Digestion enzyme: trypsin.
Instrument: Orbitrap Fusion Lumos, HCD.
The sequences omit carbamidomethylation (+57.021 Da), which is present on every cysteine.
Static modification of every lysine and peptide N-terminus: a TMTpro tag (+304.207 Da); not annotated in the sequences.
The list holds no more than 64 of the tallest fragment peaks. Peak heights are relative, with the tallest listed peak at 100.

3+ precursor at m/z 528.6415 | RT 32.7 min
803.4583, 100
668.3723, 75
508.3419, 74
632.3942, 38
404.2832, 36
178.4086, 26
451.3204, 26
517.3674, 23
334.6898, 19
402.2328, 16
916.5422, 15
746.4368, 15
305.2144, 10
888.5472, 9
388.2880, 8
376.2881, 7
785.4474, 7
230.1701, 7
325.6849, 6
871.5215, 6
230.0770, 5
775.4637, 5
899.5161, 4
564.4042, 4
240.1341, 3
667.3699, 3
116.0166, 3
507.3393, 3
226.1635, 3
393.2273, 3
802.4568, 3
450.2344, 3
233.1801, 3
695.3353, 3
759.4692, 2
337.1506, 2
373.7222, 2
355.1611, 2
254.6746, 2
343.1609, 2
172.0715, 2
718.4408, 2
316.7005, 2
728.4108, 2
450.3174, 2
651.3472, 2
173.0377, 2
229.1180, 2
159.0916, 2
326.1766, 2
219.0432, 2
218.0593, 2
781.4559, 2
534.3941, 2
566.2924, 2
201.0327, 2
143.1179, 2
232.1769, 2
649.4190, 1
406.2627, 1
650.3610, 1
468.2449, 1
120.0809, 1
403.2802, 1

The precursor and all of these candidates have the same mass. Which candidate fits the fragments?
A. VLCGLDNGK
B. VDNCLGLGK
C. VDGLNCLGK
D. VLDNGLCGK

D; VLDNGLCGK. Matched ions (b and y): 6 for A, 5 for B, 7 for C and 13 for D.

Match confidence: 0.99
Assignments: y1 451.32, y1^2 226.16, y2 508.34, y2^2 254.67, y3 668.37, y3^2 334.69, y4 781.46, b1 404.28, b2 517.37, b3 632.39, b4 746.44, b5 803.46, b6 916.54, y3-H2O 650.36, y3-NH3 651.35, y3-NH3^2 326.18, b5-H2O 785.45, b6-NH3 899.52, a1 376.29, a4 718.44, a5 775.46, a6 888.55, internal NG 172.07, internal CG 218.06, internal LD 229.12, internal DN 230.08, internal LDN 343.16, tag ion 305.21